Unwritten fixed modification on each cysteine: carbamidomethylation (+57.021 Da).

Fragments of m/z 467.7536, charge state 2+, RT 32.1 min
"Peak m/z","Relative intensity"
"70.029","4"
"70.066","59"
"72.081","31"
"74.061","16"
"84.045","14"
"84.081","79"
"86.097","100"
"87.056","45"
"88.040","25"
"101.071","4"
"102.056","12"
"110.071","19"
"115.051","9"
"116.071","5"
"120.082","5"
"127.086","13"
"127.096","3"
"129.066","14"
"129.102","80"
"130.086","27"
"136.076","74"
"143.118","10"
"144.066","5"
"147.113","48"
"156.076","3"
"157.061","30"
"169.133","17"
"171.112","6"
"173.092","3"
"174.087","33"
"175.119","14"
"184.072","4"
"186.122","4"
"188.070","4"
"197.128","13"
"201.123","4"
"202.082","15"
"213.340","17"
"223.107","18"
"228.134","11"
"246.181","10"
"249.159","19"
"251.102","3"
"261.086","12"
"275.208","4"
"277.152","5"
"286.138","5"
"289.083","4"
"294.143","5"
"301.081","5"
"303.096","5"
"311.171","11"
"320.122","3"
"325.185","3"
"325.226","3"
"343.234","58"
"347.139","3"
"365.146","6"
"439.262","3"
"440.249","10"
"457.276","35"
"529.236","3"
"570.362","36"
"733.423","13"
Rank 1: NSYINPVK [very strong]
PTMs: none
Calculated mass: 933.4920 Da
Precursor neutral mass: 933.493 Da
Annotated peaks: {"147.113": "y1", "246.181": "y2", "343.234": "y3", "457.276": "y4", "570.362": "y5", "733.423": "y6", "202.082": "b2", "365.146": "b3", "129.102": "y1-H2O", "130.086": "y1-NH3", "325.226": "y3-H2O", "440.249": "y4-NH3", "184.072": "b2-H2O", "347.139": "b3-H2O", "87.056": "a1", "174.087": "a2", "169.133": "int PV-CO", "197.128": "int PV", "223.107": "int SY-CO", "228.134": "int IN", "249.159": "int YI-CO", "251.102": "int SY", "277.152": "int YI", "311.171": "int NPV", "325.185": "int INP", "70.066": "Imm-P", "72.081": "Imm-V", "84.081": "Imm-K-NH3", "86.097": "Imm-L/I", "136.076": "Imm-Y"}

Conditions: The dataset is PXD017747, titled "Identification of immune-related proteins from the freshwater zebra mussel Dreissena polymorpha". The analysed material came from Dreissena polymorpha. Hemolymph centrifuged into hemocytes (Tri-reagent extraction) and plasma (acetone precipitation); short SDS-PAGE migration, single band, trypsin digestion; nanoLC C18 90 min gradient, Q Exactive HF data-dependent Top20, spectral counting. Proteins were subjected to digestion with trypsin. Spectra from Q Exactive HF.